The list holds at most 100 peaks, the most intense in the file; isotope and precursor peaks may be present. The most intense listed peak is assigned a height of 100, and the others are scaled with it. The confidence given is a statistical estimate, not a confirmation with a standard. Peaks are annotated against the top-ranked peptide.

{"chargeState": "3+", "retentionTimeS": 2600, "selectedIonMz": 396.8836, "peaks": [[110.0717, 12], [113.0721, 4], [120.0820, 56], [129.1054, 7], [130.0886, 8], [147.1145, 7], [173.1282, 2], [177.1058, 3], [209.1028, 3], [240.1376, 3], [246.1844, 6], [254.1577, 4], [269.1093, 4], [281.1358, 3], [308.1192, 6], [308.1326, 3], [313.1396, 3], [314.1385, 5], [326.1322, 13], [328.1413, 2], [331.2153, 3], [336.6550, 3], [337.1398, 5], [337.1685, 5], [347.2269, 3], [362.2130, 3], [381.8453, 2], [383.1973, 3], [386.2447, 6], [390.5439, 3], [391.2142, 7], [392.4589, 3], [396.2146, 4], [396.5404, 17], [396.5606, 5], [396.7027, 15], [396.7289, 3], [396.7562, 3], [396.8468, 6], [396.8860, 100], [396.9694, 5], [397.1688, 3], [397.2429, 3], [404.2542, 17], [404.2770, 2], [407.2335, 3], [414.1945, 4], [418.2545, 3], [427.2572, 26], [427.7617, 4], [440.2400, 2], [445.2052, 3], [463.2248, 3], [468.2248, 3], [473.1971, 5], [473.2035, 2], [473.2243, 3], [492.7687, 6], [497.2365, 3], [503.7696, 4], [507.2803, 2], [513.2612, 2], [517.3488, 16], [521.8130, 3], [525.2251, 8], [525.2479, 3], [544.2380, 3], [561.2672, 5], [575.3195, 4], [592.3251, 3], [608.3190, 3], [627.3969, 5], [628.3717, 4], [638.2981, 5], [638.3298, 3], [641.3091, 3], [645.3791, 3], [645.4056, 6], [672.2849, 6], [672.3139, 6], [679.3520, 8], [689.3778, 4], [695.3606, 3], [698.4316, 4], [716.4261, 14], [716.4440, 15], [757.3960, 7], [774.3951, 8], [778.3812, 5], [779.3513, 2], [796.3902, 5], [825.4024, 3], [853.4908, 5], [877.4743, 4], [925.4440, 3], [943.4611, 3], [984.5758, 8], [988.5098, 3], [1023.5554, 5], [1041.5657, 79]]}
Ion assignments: 110.0717: imm(H), 120.0820: imm(F), 130.0886: y1-NH3, 147.1145: y1, 177.1058: a2, 246.1844: y2, 269.1093: int MH, 326.1322: int GMH, 328.1413: b6-NH3^2, 336.6550: b6^2, 347.2269: y3, 386.2447: y4-H2O, 397.1688: int GMHA, 404.2542: y4, 418.2545: y8-H2O^2, 427.2572: y8^2, 427.7617: y8^2 isotope, 445.2052: a4, 463.2248: b9-H2O^2, 473.1971: b4, 492.7687: y9^2, 513.2612: b10-NH3^2, 517.3488: y5, 544.2380: b5, 627.3969: y6-H2O, 628.3717: y6-NH3, 645.4056: y6, 672.2849: b6, 698.4316: y7-H2O, 716.4261: y7, 853.4908: y8, 925.4440: b9-H2O, 943.4611: b9, 1023.5554: y10-H2O, 1041.5657: y10
Sequences that fit:
- FGMHAQIGTVK (0.99)
Mods: none | Elemental formula: C53H85N15O14S | Error: +14.2 ppm | Matched intensity: 47% | Cleavages seen: 10 of 10 | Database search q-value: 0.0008

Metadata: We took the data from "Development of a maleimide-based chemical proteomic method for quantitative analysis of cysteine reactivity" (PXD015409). Sampled organism(s): Chlamydomonas reinhardtii. The study develops a chemical proteomic method that uses the thiol-specific probe N-propargylmaleimide to label reactive cysteines and quantify site-specific cysteine reactivity. The material is wild-type Chlamydomonas reinhardtii cells grown to mid-log phase. Sample conditions: strain: CC-2895 6145c mt-; genotype: wild type; material: cells; medium: Tris-acetate-phosphate (TAP); time: mid-log phase; treatment: N-propargylmaleimide labelling. Digestion was done with trypsin. Source instrument: TripleTOF 5600.